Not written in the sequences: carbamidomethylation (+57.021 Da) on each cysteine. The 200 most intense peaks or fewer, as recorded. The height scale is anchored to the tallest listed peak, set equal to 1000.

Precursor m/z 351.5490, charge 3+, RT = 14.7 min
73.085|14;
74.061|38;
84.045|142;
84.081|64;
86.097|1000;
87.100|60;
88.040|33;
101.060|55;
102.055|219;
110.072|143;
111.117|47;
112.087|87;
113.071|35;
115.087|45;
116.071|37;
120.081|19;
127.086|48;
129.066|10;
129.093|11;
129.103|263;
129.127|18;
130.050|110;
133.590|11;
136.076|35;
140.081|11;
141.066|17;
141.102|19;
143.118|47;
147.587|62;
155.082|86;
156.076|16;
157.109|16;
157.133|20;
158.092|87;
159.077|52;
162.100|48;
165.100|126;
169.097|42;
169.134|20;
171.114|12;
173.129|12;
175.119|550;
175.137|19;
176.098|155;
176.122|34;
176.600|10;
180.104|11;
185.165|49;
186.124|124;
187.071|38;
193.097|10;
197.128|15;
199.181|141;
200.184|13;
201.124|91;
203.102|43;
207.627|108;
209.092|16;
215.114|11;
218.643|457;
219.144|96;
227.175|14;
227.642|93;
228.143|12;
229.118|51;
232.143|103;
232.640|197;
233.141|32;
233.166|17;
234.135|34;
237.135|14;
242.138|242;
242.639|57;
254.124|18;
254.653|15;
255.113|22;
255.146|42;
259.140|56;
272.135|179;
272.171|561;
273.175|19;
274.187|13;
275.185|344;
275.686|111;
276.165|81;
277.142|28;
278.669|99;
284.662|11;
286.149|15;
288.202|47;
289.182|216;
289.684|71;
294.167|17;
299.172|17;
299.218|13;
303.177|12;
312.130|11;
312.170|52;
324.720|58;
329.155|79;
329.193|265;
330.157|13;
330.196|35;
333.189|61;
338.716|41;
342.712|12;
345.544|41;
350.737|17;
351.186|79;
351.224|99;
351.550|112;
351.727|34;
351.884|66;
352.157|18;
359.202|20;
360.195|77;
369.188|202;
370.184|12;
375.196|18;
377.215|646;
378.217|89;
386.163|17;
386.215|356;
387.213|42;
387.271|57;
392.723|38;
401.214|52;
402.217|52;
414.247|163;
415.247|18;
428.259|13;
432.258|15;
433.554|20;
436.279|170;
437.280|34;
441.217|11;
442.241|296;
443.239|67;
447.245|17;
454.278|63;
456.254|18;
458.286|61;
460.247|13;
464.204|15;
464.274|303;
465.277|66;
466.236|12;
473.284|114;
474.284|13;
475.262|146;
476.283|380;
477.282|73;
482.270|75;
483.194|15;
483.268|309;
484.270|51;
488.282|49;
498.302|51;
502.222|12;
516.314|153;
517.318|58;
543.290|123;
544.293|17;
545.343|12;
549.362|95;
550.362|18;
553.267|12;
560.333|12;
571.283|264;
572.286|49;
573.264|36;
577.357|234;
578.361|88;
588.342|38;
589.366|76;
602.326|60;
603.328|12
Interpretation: HRGILVTTR (99%)
Modifications: none
Chemical formula: C45H81N17O12
Monoisotopic mass: 1051.6251 Da
Precursor error: +0.1 ppm
Matched intensity: 38%
Cleavages seen: 8 of 8
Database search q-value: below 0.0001
Protein match: ATP binding protein (FRAAL1291, Q0RR70)
Species: Frankia alni
Neutral mass: 1051.625 Da
Marked peaks: 175.119 y(1); 276.165 y(2); 377.215 y(3); 476.283 y(4); 589.366 y(5); 458.286 y(8)(2+); 294.167 b(2); 147.587 b(2)(2+); 176.098 b(3)(2+); 464.274 b(4); 232.640 b(4)(2+); 577.357 b(5); 289.182 b(5)(2+); 338.716 b(6)(2+); 157.109 y(1)-H2O; 158.092 y(1)-NH3; 259.140 y(2)-NH3; 359.202 y(3)-H2O; 180.104 y(3)-H2O(2+); 277.142 b(2)-NH3; 447.245 b(4)-NH3; 560.333 b(5)-NH3; 436.279 a(4); 549.362 a(5); 345.544 prec-H2O(3+); 351.550 prec(3+); 74.061 imm(T); 86.097 imm(L/I); 110.072 imm(H); 112.087 imm(R-NH3); 87.100 imm(L/I) isotope; 176.122 y(1) isotope; 176.600 b(3)(2+) isotope; 233.141 b(4)(2+) isotope; 289.684 b(5)(2+) isotope; 351.884 prec(3+) isotope; 378.217 y(3) isotope; 437.280 a(4) isotope; 465.277 b(4) isotope; 477.282 y(4) isotope; 550.362 a(5) isotope; 578.361 b(5) isotope
Another precursor seems to contribute: DRGLEPGPGR, 3+, precursor 351.85. Ions: 232.143 y(2); 272.135 b(2); 329.155 b(3); 329.193 y(3); 386.215 y(4); 442.241 b(4); 483.268 y(5); 571.283 b(5)

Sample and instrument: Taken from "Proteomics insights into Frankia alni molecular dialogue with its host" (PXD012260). Species: Frankia alni ACN14a. Recorded for this sample: strain: ACN14a. For digestion, trypsin was used. MS instrument: Q Exactive.